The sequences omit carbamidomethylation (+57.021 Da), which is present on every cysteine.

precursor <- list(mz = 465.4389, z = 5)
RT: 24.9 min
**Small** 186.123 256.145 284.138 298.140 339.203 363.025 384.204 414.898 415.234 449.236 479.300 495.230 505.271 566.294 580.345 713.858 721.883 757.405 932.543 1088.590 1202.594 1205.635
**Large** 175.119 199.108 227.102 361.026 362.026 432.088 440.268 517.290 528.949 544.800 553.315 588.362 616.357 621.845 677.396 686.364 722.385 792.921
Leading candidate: AGPWTPEAAAEHPEAVRQLHR [0.90]
Mods: none
Molecular formula: C102H155N33O30
Source protein: Betaine--homocysteine S-methyltransferase 1 (bhmt, A0A1S3LST5)
Measured neutral mass: 2322.158 Da
Stretches of unproven order: A1-E7, H12-E14, A15-R17, Q18-H20
Fragment matches:
mz,ion
175.119,y1
553.315,y4
440.268,y7(2+)
621.845,y10(2+)
414.898,y10(3+)
686.364,y11(2+)
721.883,y12(2+)
757.405,y13(2+)
505.271,y13(3+)
792.921,y14(2+)
528.949,y14(3+)
1088.590,y9-17
544.800,y9-17(2+)
495.230,b5-18
298.140,int. PEA
415.234,y10(3+)+i
722.385,y12(2+)+i

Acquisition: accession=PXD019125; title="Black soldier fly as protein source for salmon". The sample originates from Salmo salar. The study tested how diets with graded levels of black soldier fly larvae meal or paste, replacing part of the protein of a fishmeal and plant protein control diet, affect gut health, immune response and the skin mucus proteome of pre-smolt Atlantic salmon. Seven diets (two controls, three larvae meal levels, two larvae paste levels) were fed to triplicate tanks for seven weeks, and skin mucus from three fish per diet was analysed by label-free proteomics. Skin mucus soluble protein (20 µg in PBS, pH 8 with ammonium bicarbonate) digested with trypsin overnight; nanoLC (Ultimate 3000) coupled to Q Exactive LC-MS/MS; MaxQuant label-free (MaxLFQ) quantification against salmon proteome. Recorded for this sample: material: skin mucus; time: 7 weeks of feeding. The peptides come from proteins digested with trypsin. The spectra come from Q Exactive, and fragmentation was by HCD.